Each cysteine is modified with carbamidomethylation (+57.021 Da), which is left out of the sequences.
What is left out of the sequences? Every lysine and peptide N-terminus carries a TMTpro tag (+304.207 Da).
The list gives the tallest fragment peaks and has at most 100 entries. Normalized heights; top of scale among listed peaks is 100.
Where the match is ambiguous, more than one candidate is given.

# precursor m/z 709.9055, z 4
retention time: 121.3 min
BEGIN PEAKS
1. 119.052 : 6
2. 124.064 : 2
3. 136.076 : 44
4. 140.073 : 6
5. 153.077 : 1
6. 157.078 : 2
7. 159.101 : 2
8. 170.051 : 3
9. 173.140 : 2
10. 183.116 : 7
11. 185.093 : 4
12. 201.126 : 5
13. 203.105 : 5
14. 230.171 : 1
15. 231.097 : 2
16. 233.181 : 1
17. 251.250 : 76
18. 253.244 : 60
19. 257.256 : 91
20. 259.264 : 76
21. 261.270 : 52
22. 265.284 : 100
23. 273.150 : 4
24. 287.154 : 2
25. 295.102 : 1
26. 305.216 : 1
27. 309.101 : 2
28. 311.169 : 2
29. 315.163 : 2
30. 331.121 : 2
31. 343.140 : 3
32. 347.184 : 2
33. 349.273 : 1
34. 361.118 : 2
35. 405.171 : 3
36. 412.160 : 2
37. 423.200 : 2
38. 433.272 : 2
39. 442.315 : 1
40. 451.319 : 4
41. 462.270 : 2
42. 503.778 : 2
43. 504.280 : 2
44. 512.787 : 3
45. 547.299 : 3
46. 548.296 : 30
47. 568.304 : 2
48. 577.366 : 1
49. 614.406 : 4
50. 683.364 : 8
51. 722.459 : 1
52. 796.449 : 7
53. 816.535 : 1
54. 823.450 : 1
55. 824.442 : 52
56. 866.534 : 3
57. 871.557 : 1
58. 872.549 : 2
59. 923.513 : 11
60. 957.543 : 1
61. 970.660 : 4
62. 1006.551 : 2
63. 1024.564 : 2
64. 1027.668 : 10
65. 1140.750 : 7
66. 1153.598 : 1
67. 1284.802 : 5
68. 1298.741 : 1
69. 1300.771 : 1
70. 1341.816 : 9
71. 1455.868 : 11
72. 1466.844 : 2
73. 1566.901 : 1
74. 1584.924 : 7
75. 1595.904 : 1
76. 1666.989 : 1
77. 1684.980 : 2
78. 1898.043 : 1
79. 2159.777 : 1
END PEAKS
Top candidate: GADYLVTEVENGGSLGSKK
Reliability: confident
Modifications: only the fixed ones
Chemical formula: C106[13C]21H209N25[15N]6O40
Calculated monoisotopic mass: 2835.5800 Da
Matched intensity: 28%
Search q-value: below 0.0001
Peak identities:
imm. Y	136.076
tag ion	305.216
GGSL internal	315.163
b2	433.272
y2++	442.315
y1	451.319
b3	548.296
y6++	614.406
a5	796.449
b5	824.442
b6	923.513
y13++	957.543
y3	970.660
b7-H2O	1006.551
b7	1024.564
y4	1027.668
y5	1140.750
b8	1153.598
y7	1284.802
y8	1341.816
y9	1455.868
y10-H2O	1566.901
y10	1584.924
y11-NH3	1666.989

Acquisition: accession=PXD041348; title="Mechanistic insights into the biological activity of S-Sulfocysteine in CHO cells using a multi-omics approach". Origin (species): Cricetulus griseus. Experimental condition: run type: fraction series; strain: CHO-K1 GS; material: cells; extract: tryptic peptides, high pH reversed-phase fraction; fraction: fraction 3. The peptides result from digestion with trypsin. MS used: timsTOF Pro.